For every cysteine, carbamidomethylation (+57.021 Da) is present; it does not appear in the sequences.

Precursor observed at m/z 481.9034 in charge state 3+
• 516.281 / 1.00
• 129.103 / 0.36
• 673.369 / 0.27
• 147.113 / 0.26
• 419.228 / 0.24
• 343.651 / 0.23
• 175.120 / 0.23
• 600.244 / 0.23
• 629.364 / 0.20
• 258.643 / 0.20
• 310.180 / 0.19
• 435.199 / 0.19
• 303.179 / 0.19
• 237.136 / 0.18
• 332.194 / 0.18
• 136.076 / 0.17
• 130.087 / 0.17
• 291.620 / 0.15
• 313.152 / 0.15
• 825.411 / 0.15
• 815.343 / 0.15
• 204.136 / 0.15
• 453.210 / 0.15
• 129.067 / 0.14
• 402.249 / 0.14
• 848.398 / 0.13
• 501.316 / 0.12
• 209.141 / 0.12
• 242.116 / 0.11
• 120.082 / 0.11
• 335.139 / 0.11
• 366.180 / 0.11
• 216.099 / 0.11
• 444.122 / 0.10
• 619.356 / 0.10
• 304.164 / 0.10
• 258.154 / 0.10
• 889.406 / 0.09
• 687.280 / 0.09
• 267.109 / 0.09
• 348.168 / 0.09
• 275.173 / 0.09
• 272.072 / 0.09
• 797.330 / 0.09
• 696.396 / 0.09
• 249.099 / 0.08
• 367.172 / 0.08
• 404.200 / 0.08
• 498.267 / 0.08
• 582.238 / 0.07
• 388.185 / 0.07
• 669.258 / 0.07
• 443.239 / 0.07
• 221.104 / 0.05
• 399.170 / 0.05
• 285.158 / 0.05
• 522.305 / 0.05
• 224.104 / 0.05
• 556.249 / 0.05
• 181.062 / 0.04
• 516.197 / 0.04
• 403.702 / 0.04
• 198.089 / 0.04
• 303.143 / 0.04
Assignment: HVESM[Oxidation]SQLPSGAGK - secure, 99%
Error: +4.1 ppm
Share of listed intensity explained: 60%
Measured neutral mass: 1442.688 Da
Annotation: y1 147.113, y2 204.136, y3 275.173, y4 332.194, y5 419.228, y6 516.281, y6^2+ 258.643, y7 629.364, b2 237.136, b3 366.180, b4 453.210, b5 600.244, b6 687.280, b7 815.343, y1-18 129.103, y1-17 130.087, y6-18 498.267, b3-18 348.168, b4-18 435.199, b5-18 582.238, b5-18^2+ 291.620, b6-18^2+ 335.139, b7-18 797.330, b7-18^2+ 399.170, a2 209.141, internal GA 129.067, internal SQ-18 198.089, internal SQ 216.099, internal PSG-18 224.104, internal PSG 242.116, internal PSGA 313.152

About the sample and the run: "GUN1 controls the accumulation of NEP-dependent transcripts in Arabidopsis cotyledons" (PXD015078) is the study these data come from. The sample derives from Arabidopsis thaliana. Sample details: strain: Col-0; genotype: wild type; material: seedlings (cotyledons); treatment: lincomycin; time: 6 days after sowing; extract: soluble protein fraction. Digestion of the proteins employed trypsin. Instrument = Q Exactive.